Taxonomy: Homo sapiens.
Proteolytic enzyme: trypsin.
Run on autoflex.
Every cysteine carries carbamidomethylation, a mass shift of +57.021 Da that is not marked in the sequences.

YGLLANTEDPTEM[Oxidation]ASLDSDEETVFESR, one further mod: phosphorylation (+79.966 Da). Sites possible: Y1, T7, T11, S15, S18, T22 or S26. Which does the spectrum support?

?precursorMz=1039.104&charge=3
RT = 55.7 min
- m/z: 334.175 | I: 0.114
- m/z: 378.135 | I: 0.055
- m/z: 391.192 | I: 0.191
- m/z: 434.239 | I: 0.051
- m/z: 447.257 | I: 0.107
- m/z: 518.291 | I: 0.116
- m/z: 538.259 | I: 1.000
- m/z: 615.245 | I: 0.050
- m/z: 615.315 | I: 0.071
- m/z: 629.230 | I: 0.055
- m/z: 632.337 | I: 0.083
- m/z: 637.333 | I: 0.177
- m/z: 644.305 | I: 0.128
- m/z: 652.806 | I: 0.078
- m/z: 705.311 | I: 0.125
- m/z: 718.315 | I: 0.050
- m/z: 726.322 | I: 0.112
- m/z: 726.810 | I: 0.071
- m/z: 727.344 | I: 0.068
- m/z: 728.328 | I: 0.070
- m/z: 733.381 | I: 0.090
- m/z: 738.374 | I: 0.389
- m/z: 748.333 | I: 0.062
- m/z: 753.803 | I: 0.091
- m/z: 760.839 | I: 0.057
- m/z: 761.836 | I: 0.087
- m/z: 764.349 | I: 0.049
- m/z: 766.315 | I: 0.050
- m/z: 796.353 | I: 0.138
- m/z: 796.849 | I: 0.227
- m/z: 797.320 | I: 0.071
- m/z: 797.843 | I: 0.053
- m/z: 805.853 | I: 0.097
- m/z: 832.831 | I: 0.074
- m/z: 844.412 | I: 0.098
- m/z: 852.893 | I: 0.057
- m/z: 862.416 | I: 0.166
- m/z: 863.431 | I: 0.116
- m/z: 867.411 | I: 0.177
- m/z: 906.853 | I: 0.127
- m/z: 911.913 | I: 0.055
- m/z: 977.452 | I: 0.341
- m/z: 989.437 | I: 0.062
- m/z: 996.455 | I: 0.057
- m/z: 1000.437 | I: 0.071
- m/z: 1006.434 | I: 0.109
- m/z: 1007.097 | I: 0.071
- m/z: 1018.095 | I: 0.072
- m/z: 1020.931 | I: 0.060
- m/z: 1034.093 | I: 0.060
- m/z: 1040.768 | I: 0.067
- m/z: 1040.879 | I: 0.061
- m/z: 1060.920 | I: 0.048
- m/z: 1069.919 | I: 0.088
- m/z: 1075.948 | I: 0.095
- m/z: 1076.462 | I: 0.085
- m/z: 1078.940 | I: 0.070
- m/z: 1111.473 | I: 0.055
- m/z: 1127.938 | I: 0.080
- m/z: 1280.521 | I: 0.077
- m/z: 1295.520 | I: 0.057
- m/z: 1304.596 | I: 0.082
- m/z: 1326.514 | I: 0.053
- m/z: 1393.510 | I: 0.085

The modification lies on S18, hence YGLLANTEDPTEM[Oxidation]ASLDS[Phospho]DEETVFESR. With the modification on S18 there is a fit to y12++ at 753.803 and y11 at 1393.510; with it on S15 there is not. Supporting ion data: y6 at 738.374, y7 at 867.411 and y8 at 996.455. Fit: S18, not T22. For y12++ at 753.803, b12 at 1304.596 and y11 at 1393.510, S18 gives a match and placement on T11 gives none.

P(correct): 0.95
Interpreted peaks: 538.26 [y4], 738.37 [y6], 977.45 [b9], 391.19 [y3], 867.41 [y7], 637.33 [y5], 862.42 [b8], 518.29 [b5], 334.18 [b3], 1006.43 [precursor-H3PO4+++], 447.26 [b4], 844.41 [b8-H2O], 753.80 [y12++], 733.38 [b7], 1069.92 [y18++], 1393.51 [y11], 632.34 [b6], 1304.60 [b12], 832.83 [y14++], 797.32 [y13++], 615.32 [b6-NH3], 748.33 [y13-H3PO4++], 1020.93 [y18-H3PO4++], 996.46 [y8], 1295.52 [y11-H3PO4], 1111.47 [y9], 1326.51 [y23-NH3++], 1060.92 [y18-H2O++]